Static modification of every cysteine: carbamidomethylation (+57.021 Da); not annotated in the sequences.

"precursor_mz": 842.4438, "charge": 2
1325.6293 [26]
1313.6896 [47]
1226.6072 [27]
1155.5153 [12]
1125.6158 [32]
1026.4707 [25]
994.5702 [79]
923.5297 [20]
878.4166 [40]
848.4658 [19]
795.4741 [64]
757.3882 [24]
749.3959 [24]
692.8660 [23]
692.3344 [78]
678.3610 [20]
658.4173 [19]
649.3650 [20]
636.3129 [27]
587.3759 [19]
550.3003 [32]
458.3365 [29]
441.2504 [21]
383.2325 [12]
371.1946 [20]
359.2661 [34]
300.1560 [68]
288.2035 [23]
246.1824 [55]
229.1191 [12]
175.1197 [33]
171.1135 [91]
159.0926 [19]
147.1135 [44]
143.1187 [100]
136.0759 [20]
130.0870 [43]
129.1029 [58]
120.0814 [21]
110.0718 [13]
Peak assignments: 147.1135 is y_1+, 246.1824 is y_2+, 359.2661 is y_3+, 458.3365 is y_4+, 587.3759 is y_5+, 658.4173 is y_6+, 795.4741 is y_7+, 923.5297 is y_8+, 994.5702 is y_9+, 1125.6158 is y_10+, 1313.6896 is y_12+, 692.8660 is y_13++, 757.3882 is y_14++, 171.1135 is b_2+, 300.1560 is b_3+, 371.1946 is b_4+, 1026.4707 is b_10+, 1325.6293 is b_13+, 129.1029 is y_1-H2O+, 130.0870 is y_1-NH3+, 143.1187 is a_2+, 229.1191 is internal VE, 110.0718 is imm H
Leading candidate: AVEASTMAQHAEVLVK [0.99]
Modified residues: none
Molecular formula: C72H122N20O24S
Theoretical neutral mass: 1682.8662 Da
Precursor mass error: +4.1 ppm
Share of listed intensity explained: 68%
Backbone bonds with an ion: 13 of 15
Measured neutral mass: 1682.873 Da

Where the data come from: Species sampled: Homo sapiens. Dissociation method: HCD.